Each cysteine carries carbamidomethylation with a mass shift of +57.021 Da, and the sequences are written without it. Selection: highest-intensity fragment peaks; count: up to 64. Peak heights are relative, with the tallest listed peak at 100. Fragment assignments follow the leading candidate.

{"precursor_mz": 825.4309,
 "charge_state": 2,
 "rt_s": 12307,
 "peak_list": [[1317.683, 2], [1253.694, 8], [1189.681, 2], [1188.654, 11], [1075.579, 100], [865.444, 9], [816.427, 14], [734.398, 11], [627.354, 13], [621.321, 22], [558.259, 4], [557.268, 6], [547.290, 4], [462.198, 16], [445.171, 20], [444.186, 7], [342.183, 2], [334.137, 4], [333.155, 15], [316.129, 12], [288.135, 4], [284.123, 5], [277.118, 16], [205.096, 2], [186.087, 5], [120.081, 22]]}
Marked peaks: 1075.579 -> y11 | 621.321 -> y7 | 120.081 -> immonium F | 445.171 -> b4-NH3 | 277.118 -> int FE | 462.198 -> b4 | 333.155 -> b3 | 816.427 -> precursor-H2O²⁺ | 316.129 -> b3-NH3 | 1188.654 -> y12 | 734.398 -> y8 | 865.444 -> y9 | 444.186 -> b4-H2O | 557.268 -> b5-H2O | 186.087 -> b2 | 334.137 -> int GFE | 558.259 -> b5-NH3 | 342.183 -> int PLM | 205.096 -> int GF
Best hit: QGFELPLMIGGATTSK
ID confidence: 90%
PTMs: none; Chemical formula: C73H120N18O23S; Mass error: -1.3 ppm; Bond coverage: 7 of 15; Source protein: Methionine synthase (metH, Q88KB5); Residues: 826-841; Species: Pseudomonas putida; Observed mass: 1648.847 Da; Residues the ladder does not order: Q1-G2, P6-L7, G10-K16

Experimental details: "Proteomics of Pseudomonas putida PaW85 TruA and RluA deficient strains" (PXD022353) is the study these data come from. This one is from Pseudomonas putida KT2440. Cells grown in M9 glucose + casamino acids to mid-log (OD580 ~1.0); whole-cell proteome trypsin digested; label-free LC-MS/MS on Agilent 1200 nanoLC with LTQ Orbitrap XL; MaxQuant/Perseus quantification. Sample details: strain: PaW85 (KT2440 isogenic); material: whole cells; genotype: truA deletion; medium: M9 glucose + casamino acids; time: mid-log phase. The proteins underwent trypsin digestion. MS/MS acquired on LTQ Orbitrap XL.